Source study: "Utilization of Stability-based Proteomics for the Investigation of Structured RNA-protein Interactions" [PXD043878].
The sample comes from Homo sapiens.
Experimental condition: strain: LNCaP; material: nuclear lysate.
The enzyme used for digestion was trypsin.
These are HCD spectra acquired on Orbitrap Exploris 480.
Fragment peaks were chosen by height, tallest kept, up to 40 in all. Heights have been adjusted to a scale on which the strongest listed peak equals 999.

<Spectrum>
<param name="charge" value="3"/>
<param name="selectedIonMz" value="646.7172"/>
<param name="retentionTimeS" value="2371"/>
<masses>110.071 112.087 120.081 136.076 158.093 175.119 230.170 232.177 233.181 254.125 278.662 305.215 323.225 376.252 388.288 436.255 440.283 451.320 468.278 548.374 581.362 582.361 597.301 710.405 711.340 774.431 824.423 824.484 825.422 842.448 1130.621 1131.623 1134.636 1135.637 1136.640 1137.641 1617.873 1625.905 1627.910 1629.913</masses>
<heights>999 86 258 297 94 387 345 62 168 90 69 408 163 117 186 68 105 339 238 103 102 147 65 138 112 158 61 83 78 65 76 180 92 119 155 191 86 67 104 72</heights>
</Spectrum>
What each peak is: 175.119 (y1 +R), 774.431 (y6), 376.252 (b1 +(tmtpro)-A), 158.093 (y1-NH3), 112.087 (Imm-R-NH3), 305.215 (tag ion)
Candidate sequences:
#1 (tmtpro)-AQLK(tmtpro)DIMVQQR	highly likely, 90%
Modifications: a TMTpro tag on the N-terminus and a TMTpro tag on K4; Chemical formula: C72[13C]14H150N20[15N]4O23S; Error: -4.1 ppm; Intensity explained: 19%; Cleavages seen: 3 of 10; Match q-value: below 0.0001; Taxon: Homo sapiens; Residues whose order the peaks leave open: Q2-D5, I6-Q10